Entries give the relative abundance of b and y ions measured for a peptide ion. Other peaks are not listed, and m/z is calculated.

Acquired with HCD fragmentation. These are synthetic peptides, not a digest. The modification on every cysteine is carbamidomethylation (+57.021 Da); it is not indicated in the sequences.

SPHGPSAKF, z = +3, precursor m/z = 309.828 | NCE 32
(161.579,29) b3++
(166.086,92) y1+
(185.092,19) b2+
(190.090,7) b4++
(275.155,4) y5++
(294.181,100) y2+
(322.151,18) b3+
(365.218,26) y3+
(372.195,27) y7++
(379.172,39) b4+
(452.250,29) y4+
(476.225,12) b5+
(549.303,18) y5+
(606.325,47) y6+
(743.383,15) y7+

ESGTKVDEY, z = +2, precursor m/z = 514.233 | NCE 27
(182.081,100) y1+
(217.082,6) b2+
(311.124,3) y2+
(359.174,3) b7++
(406.195,3) y7++
(423.696,4) b8++
(426.151,2) y3+
(602.314,2) b6+
(653.314,9) y5+
(717.341,6) b7+
(754.362,3) y6+
(811.383,19) y7+
(846.384,17) b8+
(898.415,6) y8+

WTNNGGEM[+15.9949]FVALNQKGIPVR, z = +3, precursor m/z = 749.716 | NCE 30
(175.119,28) y1+
(288.134,47) b2+
(371.240,100) y3+
(402.177,7) b3+
(456.275,16) y8++
(484.324,9) y4+
(512.817,22) y9++
(516.220,7) b4+
(541.346,64) y5+
(548.335,63) y10++
(597.870,23) y11++
(669.441,31) y6+
(671.404,30) y12++
(744.921,27) y13++
(797.499,13) y7+
(809.443,14) y14++
(837.953,40) y15++
(866.464,71) y16++
(911.542,40) y8+
(923.486,39) y17++
(980.507,64) y18++
(1024.626,29) y9+
(1031.031,31) y19++
(1095.663,59) y10+
(1194.732,23) y11+

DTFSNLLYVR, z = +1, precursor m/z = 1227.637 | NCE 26
(175.119,21) y1+
(565.225,3) b5+
(663.419,3) y5+
(678.309,13) b6+
(777.462,2) y6+
(791.393,12) b7+
(954.457,7) b8+
(1053.525,7) b9+
(1112.610,100) y9+

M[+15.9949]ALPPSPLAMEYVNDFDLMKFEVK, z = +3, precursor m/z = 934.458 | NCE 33
(147.113,6) y1+
(219.080,74) b2+
(246.181,11) y2+
(332.164,100) b3+
(375.224,4) y3+
(522.292,17) y4+
(650.387,10) y5+
(693.342,6) y11++
(781.428,6) y6+
(824.408,24) y13++
(894.512,10) y7+
(1009.539,5) y8+
(1156.607,6) y9+
(1187.079,11) y20++
(1235.605,68) y21++
(1271.634,6) y10+
(1385.677,12) y11+

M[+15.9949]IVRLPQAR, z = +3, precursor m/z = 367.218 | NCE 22
(175.119,2) y1+
(236.137,5) y4++
(246.156,4) y2+
(258.652,4) b4++
(261.127,4) b2+
(292.679,1) y5++
(315.194,1) b5++
(360.195,1) b3+
(363.720,1) b6++
(370.730,17) y6++
(374.215,5) y3+
(420.264,100) y7++
(471.267,10) y4+
(476.806,25) y8++
(516.296,2) b4+
(584.352,1) y5+
(629.380,1) b5+

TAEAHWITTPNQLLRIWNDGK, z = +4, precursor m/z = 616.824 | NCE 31
(147.113,16) y1+
(173.092,28) b2+
(204.134,27) y2+
(302.135,3) b3+
(433.204,6) y4+
(485.269,23) y12+++
(510.231,6) b5+
(557.822,4) y9++
(590.328,4) y15+++
(619.283,6) y5+
(621.851,10) y10++
(678.873,16) y11++
(696.310,13) b6+
(698.041,15) y17+++
(721.720,5) y18+++
(727.399,100) y12++
(732.367,5) y6+
(764.734,27) y19+++
(777.923,16) y13++
(788.413,39) y20+++
(809.394,10) b7+
(828.447,35) y14++
(884.989,22) y15++
(888.469,3) y7+
(910.442,10) b8+
(978.029,16) y16++
(1001.553,5) y8+
(1011.489,3) b9+
(1453.791,3) y12+